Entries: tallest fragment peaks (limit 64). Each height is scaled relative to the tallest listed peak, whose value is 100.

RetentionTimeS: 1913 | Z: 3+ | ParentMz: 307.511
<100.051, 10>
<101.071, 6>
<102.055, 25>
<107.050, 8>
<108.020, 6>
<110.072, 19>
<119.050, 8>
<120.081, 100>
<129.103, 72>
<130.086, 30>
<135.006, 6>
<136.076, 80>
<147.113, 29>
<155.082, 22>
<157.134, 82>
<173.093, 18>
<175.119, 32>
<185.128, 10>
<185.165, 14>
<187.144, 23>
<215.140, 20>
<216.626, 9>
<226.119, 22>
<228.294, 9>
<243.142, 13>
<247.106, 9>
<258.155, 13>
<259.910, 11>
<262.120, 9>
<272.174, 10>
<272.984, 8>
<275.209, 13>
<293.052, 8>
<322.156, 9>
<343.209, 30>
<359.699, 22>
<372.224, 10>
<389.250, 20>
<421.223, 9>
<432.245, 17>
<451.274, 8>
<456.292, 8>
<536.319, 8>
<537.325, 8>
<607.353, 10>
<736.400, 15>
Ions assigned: 147.113 [y1 +K]; 275.209 [y2 +K]; 389.250 [y3 +N]; 536.319 [y4 +F]; 607.353 [y5 +A]; 736.400 [y6 +E]; 185.128 [b2 +AI]; 129.103 [y1-H2O]; 130.086 [y1-NH3]; 372.224 [y3-NH3]; 359.699 [y6-H2O^2]; 157.134 [a2]; 102.055 [Imm-E]; 120.081 [Imm-F]
Best match: AIEAFNKK (99%)
PTMs: none; Chemical formula: C42H69N11O12; Calculated monoisotopic mass: 919.5127 Da; Matched intensity: 48%; Bond coverage: 6 of 7; Observed mass: 919.511 Da

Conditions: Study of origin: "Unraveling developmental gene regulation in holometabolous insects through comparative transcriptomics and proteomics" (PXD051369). Material from Bombyx mori was analysed. Experimental condition: material: whole animal; time: egg, freshly laid (white); stage: egg. Digestion protease: trypsin. Precursors were fragmented using HCD; instrument: Orbitrap Exploris 480.